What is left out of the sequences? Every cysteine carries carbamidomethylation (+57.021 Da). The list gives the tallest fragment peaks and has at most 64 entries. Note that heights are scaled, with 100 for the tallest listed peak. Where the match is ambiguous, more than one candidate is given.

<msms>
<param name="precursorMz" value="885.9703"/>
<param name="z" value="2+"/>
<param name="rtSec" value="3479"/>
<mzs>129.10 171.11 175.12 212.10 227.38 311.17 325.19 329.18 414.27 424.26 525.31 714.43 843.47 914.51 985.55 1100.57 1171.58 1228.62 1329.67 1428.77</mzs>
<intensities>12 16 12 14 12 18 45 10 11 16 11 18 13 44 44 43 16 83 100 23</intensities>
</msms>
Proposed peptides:
1. LGATVTGADAAEGNIAIAR (confidence 0.99)
Mods: none | Molecular formula: C74H127N23O27 | Theoretical neutral mass: 1769.9272 Da | Protein match: Ubiquinone biosynthesis O-methyltransferase (ubiG, A1B582) | Residues: 96-114 | Organism: Paracoccus denitrificans | Neutral mass: 1769.926 Da | Residues the ladder does not order: L1-G2, A3-V5, G7-A8, G13-A18
Annotated peaks: b2 at 171.11; y1 at 175.12; b4-18 at 325.19; int(GATV) at 329.18; b5-18 at 424.26; b6-18 at 525.31; y7 at 714.43; y8 at 843.47; y9 at 914.51; y10 at 985.55; y11 at 1100.57; y13 at 1228.62; y14 at 1329.67

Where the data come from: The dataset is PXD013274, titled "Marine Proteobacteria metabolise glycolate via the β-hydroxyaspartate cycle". Source organism: Paracoccus denitrificans PD1222. Recorded for this sample: strain: PD1222; material: cells; time: mid-exponential phase; extract: SDS lysate, tryptic peptides (SP3). Proteolytic enzyme: trypsin. The spectra were recorded on Q Exactive.